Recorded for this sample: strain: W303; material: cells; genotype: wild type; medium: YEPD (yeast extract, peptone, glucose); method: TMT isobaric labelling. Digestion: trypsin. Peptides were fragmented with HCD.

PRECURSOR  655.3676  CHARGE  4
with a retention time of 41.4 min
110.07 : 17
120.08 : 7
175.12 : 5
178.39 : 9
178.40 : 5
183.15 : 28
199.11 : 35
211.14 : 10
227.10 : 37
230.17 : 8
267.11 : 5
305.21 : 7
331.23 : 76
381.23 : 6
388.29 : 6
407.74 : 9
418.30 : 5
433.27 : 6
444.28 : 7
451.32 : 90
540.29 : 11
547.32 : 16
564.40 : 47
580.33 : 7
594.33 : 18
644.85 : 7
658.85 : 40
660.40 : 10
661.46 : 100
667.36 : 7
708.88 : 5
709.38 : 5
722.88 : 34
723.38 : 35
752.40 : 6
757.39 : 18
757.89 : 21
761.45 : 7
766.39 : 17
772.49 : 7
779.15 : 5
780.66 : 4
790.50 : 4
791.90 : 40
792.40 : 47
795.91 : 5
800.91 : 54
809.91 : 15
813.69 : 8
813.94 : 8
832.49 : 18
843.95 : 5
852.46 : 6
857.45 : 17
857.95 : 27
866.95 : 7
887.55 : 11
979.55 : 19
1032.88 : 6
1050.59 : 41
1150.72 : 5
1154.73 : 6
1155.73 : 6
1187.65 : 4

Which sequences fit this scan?
1. [+304.2071]-QNITAFAHEQSSIPEPLK[+304.2071], 99%

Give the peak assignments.
661.46 (y3), 451.32 (y1), 331.23 (y3++), 800.91 (b12-H2O++), 564.40 (y2), 1050.59 (b7), 658.85 (b9++), 227.10 (internal PE), 723.38 (b10++ isotope), 199.11 (internal PE-CO), 722.88 (b10++), 183.15 (internal IP-CO), 857.95 (b13-H2O++ isotope), 757.89 (b11-H2O++ isotope), 979.55 (b6), 594.33 (b8++), 757.39 (b11-H2O++), 832.49 (b5), 766.39 (b11++), 110.07 (imm H), 857.45 (b13-H2O++), 547.32 (b2), 809.91 (b12++), 887.55 (y5), 660.40 (b3), 211.14 (internal IP), 772.49 (y4-H2O), 120.08 (imm F), 305.21 (tag ion), 761.45 (b4), 444.28 (y5++), 433.27 (b1), 267.11 (internal HE), 1187.65 (b8), 790.50 (y4)

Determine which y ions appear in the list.
y1, y2, y3, y4 and y5.

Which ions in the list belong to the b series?
b1, b2, b3, b4, b5, b6, b7, b8, b9, b10, b11 and b12.

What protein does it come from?
Large ribosomal subunit protein uL13m (MRPL23, Q12487), residues 138 to 155.